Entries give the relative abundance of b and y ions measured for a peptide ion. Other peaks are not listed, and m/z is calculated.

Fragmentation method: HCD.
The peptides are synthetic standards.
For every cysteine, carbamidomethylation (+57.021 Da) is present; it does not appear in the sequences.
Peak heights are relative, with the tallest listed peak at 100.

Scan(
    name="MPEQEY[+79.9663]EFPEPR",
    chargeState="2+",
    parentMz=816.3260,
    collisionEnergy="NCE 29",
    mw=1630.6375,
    Mz=np.array([175.119,229.101,272.172,358.143,401.214,486.202,498.267,615.244,637.758,645.336,750.806,774.378,858.274,987.317,1017.408,1134.385,1146.450,1360.480,1403.552,1500.604]),
    i=np.array([8,7,57,12,3,11,45,8,3,30,100,18,3,7,29,10,23,7,10,4]),
    ion=["y1","b2","y2","b3","y3","b4","y4","b5","y9++","y5","y11++","y6","b6","b7","y7","b8","y8","b10","y10","y11"]
)

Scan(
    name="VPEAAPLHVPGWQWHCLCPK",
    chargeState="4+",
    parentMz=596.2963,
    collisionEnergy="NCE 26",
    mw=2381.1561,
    Mz=np.array([197.128,244.166,326.171,404.196,407.689,408.224,457.758,468.245,490.225,500.728,517.280,523.248,565.298,568.934,638.980,657.797,662.659,677.311,678.382,686.338,729.352,734.834,761.703,784.368,814.370,815.441,852.898,914.509,957.966,1000.449,1029.003,1468.661]),
    i=np.array([6,5,2,2,2,55,13,2,6,1,1,1,1,4,7,2,3,4,8,10,17,100,19,11,4,5,2,1,3,3,1,1]),
    ion=["b2","y2","b3","y3","y6++","b8++","b9++","b5","y11+++","y7++","y4","y12+++","b6","y13+++","y15+++","y9++","y16+++","y5","b7","y17+++","y18+++","y11++","y19+++","y12++","y6","b8","y13++","b9","y15++","y7","y17++","y11"]
)

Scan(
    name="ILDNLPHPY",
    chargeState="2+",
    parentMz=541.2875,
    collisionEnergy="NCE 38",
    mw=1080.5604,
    Mz=np.array([182.081,227.175,279.134,342.202,416.193,456.245,513.246,569.329,626.330,740.373,855.400,968.484]),
    i=np.array([1,23,100,7,18,10,63,2,7,16,37,19]),
    ion=["y1","b2","y2","b3","y3","b4","y4","b5","y5","y6","y7","y8"]
)

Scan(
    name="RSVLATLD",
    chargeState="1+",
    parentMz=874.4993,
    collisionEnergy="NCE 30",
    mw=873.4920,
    Mz=np.array([244.140,343.209,456.293,527.330,628.378,741.462]),
    i=np.array([9,13,14,20,21,100]),
    ion=["b2","b3","b4","b5","b6","b7"]
)

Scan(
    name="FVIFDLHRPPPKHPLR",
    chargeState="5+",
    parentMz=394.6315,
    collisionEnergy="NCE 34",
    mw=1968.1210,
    Mz=np.array([175.119,193.132,247.144,261.661,282.177,288.203,360.228,374.235,385.256,412.247,422.761,449.942,471.288,488.285,522.315,537.307,549.338,617.868,650.410,660.367,674.410,731.923,747.462,805.457,844.515,941.568]),
    i=np.array([53,20,24,24,11,18,4,5,100,10,14,6,13,14,32,24,14,37,13,3,31,32,24,8,8,30]),
    ion=["y1","y3++","b2","y4++","y7+++","y2","b3","y6++","y3","y10+++","y7++","y11+++","y8++","y12+++","y4","y13+++","y9++","y10++","y5","b11++","y11++","y12++","y6","y13++","y7","y8"]
)

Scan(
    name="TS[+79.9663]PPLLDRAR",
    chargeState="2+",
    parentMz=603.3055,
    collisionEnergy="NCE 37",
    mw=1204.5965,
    Mz=np.array([175.119,246.156,402.257,420.756,469.283,517.284,630.368,743.452,840.505]),
    i=np.array([55,10,39,34,100,4,7,8,46]),
    ion=["y1","y2","y3","y7++","y8++","y4","y5","y6","y7"]
)

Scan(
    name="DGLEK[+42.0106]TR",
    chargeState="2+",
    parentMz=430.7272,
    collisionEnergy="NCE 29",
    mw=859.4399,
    Mz=np.array([173.056,175.119,276.167,286.140,288.161,344.703,446.272,575.315,585.288,688.399,745.420]),
    i=np.array([8,7,15,7,1,7,41,100,1,12,4]),
    ion=["b2","y1","y2","b3","y4++","y5++","y3","y4","b5","y5","y6"]
)

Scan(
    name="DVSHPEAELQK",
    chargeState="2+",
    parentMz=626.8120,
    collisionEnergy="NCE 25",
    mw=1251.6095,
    Mz=np.array([147.113,215.103,275.171,302.135,388.255,407.719,433.188,439.194,476.248,489.730,517.298,519.764,536.246,553.759,569.299,588.335,665.289,717.378,736.326,814.430,865.369,951.489,978.453,1038.521,1106.511]),
    i=np.array([17,7,7,3,10,2,2,51,32,4,2,49,2,2,16,5,3,3,3,100,17,5,14,8,13]),
    ion=["y1","b2","y2","b3","y3","y7++","b8++","b4","y8++","b9++","y4","y9++","b5","b10++","y10++","y5","b6","y6","b7","y7","b8","y8","b9","y9","b10"]
)

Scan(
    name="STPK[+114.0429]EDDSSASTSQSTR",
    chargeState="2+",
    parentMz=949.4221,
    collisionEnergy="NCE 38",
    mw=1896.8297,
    Mz=np.array([175.119,363.199,491.257,578.289,679.337,766.369,837.406,855.382,924.438,1011.470,1126.497,1241.524,1370.567]),
    i=np.array([13,21,12,20,26,37,35,94,33,72,49,76,100]),
    ion=["y1","y3","y4","y5","y6","y7","y8","y15++","y9","y10","y11","y12","y13"]
)

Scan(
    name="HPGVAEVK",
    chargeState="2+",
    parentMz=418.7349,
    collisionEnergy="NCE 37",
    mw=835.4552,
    Mz=np.array([147.113,235.119,246.181,292.140,375.224,462.246,591.289,602.351,699.404]),
    i=np.array([78,100,48,12,19,23,23,21,30]),
    ion=["y1","b2","y2","b3","y3","b5","b6","y6","y7"]
)

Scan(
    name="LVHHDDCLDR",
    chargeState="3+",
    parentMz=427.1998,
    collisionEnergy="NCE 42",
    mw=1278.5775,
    Mz=np.array([175.119,213.160,290.146,350.219,403.230,465.690,563.261,678.288,793.315,930.373]),
    i=np.array([100,2,20,5,14,8,37,25,29,14]),
    ion=["y1","b2","y2","b3","y3","y7++","y4","y5","y6","y7"]
)

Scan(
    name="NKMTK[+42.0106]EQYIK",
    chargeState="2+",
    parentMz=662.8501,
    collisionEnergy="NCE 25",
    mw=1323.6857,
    Mz=np.array([147.113,243.145,260.197,374.186,423.260,451.724,475.233,533.255,541.781,551.319,589.797,605.829,645.339,680.361,774.381,850.467,902.440,951.515,1065.503,1082.555,1178.587]),
    i=np.array([18,35,9,26,8,3,7,9,2,8,3,29,22,13,7,13,9,58,15,100,17]),
    ion=["y1","b2","y2","b3","y3","b7++","b4","b8++","y8++","y4","b9++","y9++","b5","y5","b6","y6","b7","y7","b8","y8","b9"]
)

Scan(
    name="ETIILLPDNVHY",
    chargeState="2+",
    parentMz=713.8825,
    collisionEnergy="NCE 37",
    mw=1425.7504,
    Mz=np.array([231.098,319.140,344.182,372.669,418.208,457.266,532.251,570.350,647.278,649.361,744.331,857.415,970.499,1083.583]),
    i=np.array([31,100,40,3,9,18,11,2,6,1,53,15,8,4]),
    ion=["b2","y2","b3","y6++","y3","b4","y4","b5","y5","y11++","y6","y7","y8","y9"]
)

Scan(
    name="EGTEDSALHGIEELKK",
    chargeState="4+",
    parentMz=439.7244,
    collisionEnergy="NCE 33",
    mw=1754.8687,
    Mz=np.array([147.113,187.071,194.650,259.171,275.208,288.119,318.519,323.692,356.213,379.892,380.234,388.292,408.745,408.903,447.245,477.274,517.334,533.816,569.335,612.851,619.221,646.377,670.364,734.886,759.461,805.389,816.483,953.541]),
    i=np.array([43,10,24,4,32,2,19,3,5,6,4,25,18,20,6,100,20,38,41,38,2,31,20,6,5,6,38,9]),
    ion=["y1","b2","y3++","y4++","y2","b3","y8+++","y5++","y9+++","y10+++","y6++","y3","y7++","y11+++","y12+++","y8++","y4","y9++","y10++","y11++","b6","y5","y12++","y13++","y6","b15++","y7","y8"]
)